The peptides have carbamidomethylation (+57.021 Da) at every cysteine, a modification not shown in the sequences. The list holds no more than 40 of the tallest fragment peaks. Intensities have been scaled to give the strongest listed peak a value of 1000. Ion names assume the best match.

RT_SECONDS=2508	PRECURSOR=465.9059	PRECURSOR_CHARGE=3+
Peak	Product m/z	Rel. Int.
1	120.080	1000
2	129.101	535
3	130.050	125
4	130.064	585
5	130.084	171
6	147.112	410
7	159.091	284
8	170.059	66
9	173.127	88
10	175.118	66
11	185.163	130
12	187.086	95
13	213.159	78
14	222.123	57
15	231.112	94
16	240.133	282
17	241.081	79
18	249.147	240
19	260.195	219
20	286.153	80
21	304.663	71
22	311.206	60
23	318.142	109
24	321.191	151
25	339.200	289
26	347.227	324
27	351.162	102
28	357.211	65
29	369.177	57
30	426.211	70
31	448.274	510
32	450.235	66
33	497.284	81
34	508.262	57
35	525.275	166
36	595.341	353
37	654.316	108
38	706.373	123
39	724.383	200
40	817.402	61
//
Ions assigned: 147.11: y1 +K; 260.20: y2 +L; 347.23: y3 +S; 448.27: y4 +T; 595.34: y5 +F; 724.38: y6 +E; 357.21: b3 +EKV; 129.10: y1-H2O; 130.08: y1-NH3; 706.37: y6-H2O; 240.13: b2-H2O; 339.20: b3-H2O; 525.28: b4-H2O; 654.32: b5-H2O; 286.15: VW internal; 120.08: immonium F; 159.09: immonium W
Candidate peptides:
1. EKVWEEFTSLK [confident]
Mass error: -8.8 ppm
Explained intensity: 66%
Bond coverage: 7 of 10
Neutral mass: 1394.696 Da
Order not shown by the fragments: E1-V3, W4-E5

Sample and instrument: The protease here was trypsin. The fragmentation method was HCD, and the measurements were made on Orbitrap Exploris 480.